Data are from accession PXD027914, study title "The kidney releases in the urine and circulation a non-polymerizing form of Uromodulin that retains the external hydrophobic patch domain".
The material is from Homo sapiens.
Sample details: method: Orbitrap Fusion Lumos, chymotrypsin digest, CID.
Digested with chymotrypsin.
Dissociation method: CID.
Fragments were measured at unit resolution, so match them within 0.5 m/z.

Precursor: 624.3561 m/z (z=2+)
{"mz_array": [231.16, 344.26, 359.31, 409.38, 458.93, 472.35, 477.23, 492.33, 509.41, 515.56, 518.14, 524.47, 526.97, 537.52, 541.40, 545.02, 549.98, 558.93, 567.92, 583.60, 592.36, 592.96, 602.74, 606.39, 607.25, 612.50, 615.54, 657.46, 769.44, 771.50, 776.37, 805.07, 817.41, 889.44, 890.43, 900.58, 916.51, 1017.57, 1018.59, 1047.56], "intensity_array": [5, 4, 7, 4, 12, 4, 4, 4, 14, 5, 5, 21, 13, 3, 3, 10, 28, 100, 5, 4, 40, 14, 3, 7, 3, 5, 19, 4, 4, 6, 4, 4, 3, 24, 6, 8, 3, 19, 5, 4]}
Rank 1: SLM[+15.9949]ENGKIKVL
Conf.: 0.99
Modifications: oxidation on M3
Chemical formula: C54H98N14O17S
Explained intensity: 64%
Backbone bonds with an ion: 8 of 10
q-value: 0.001
Protein match: Apolipoprotein D (APOD, P05090)
Taxon: Homo sapiens
Residues the ladder does not order: S1-L2, G6-K7
Fragment assignments: 231.16 [y2], 359.31 [y3], 472.35 [y4], 657.46 [y6], 771.50 [y7], 900.58 [y8], 1047.56 [y9], 524.47 [y9^2], 477.23 [b4], 776.37 [b7], 889.44 [b8], 1017.57 [b9], 509.41 [b9^2], 558.93 [b10^2], 549.98 [b10-H2O^2], 615.54 [p-H2O^2], 890.43 [b8 isotope], 1018.59 [b9 isotope]